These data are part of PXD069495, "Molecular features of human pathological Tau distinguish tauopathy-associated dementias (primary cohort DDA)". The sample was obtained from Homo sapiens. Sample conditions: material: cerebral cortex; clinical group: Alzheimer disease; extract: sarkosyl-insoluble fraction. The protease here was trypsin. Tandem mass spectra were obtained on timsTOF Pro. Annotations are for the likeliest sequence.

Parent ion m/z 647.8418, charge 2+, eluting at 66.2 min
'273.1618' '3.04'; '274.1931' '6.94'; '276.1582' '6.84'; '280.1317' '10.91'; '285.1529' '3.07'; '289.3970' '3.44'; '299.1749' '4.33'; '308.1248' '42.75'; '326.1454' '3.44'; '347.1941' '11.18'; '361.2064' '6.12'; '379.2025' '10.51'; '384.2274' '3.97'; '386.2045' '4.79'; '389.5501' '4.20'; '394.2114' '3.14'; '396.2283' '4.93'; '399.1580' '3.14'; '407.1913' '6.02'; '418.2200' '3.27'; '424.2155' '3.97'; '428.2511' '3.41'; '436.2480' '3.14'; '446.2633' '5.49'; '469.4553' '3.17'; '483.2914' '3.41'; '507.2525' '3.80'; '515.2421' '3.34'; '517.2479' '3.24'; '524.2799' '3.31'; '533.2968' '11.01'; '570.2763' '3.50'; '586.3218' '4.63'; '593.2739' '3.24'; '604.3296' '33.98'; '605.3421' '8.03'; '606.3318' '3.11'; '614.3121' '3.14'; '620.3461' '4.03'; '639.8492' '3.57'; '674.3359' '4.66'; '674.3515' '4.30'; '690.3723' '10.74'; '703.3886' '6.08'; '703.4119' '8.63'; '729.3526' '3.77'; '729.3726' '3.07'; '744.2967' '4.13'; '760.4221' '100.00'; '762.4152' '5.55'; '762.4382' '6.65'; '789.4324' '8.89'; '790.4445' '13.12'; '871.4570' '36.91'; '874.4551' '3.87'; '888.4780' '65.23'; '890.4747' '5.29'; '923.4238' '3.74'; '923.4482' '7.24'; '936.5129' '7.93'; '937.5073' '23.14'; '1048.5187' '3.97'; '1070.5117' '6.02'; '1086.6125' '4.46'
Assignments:
y2	276.1582
y3	347.1941
y4	446.2633
y5	533.2968
y6	604.3296
y7	703.3886
y8	760.4221
y9	888.4780
y11	1086.6125
b3	308.1248
b4	407.1913
y4-H2O	428.2511
y6-H2O	586.3218
y9-NH3	871.4570
b5-H2O	517.2479
a3	280.1317
int(GVVQ)	384.2274
Sequence: EGVVQGVASVAEK and a sodium ion in place of a proton (+21.982 Da), position not fixed by the fragments [strong]
Source protein: Beta-synuclein (SNCB, Q16143)
Position in protein: 46-58
Taxon: Homo sapiens